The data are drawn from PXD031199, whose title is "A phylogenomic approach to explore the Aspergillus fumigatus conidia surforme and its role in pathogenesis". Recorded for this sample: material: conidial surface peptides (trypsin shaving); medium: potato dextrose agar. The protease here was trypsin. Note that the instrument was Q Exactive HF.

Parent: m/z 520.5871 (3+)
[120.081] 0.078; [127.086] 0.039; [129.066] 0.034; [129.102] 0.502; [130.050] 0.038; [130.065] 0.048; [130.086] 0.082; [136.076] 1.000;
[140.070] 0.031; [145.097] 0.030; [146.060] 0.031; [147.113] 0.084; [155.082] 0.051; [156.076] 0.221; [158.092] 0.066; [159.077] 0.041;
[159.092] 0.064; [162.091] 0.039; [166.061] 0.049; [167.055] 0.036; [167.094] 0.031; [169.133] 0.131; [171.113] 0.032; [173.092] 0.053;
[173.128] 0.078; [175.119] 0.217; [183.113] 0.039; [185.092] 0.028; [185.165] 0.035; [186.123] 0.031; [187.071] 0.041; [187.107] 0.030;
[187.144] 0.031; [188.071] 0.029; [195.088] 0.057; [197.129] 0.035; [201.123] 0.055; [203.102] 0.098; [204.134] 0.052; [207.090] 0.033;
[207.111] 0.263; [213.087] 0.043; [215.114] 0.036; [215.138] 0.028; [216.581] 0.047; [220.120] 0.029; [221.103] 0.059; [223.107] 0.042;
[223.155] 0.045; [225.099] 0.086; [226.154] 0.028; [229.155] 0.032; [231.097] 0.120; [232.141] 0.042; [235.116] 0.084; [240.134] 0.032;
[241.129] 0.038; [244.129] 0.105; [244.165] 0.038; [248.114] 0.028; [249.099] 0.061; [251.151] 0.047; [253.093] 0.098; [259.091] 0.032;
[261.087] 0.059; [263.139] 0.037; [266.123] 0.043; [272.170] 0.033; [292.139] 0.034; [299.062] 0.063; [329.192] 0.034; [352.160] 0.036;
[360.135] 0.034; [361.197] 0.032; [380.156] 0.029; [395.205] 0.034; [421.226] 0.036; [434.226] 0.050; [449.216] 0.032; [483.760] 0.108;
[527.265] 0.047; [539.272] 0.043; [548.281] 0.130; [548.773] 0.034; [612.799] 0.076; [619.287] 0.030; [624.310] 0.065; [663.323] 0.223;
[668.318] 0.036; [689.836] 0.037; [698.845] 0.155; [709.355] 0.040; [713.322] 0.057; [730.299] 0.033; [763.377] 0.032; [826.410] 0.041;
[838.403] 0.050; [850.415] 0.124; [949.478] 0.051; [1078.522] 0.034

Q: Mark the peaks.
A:
y1+ +R	175.119
y2+ +G	232.141
y3+ +Y	395.205
y5+ +TQ	624.310
y7++ +SR	434.226
y8++ +V	483.760
y9++ +E	548.281
y10++ +E	612.799
y11++ +T	663.323
y12++ +A	698.845
y1-NH3+	158.092
y2-NH3+	215.114
y7-NH3+	850.415
y8-NH3+	949.478
y9-NH3+	1078.522
y9-H2O++	539.272
y12-H2O++	689.836
a2+	207.111
immonium Y	136.076

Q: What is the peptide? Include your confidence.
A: YATEEVSRTQYGR
ID confidence: confident, 99%
Close rivals: -

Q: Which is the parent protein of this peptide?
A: VWFA domain-containing protein (CNMCM8927_001966, A0AAN6BKZ5, Aspergillus lentulus), residues 440 to 452; number of other genes with the same peptide: 2.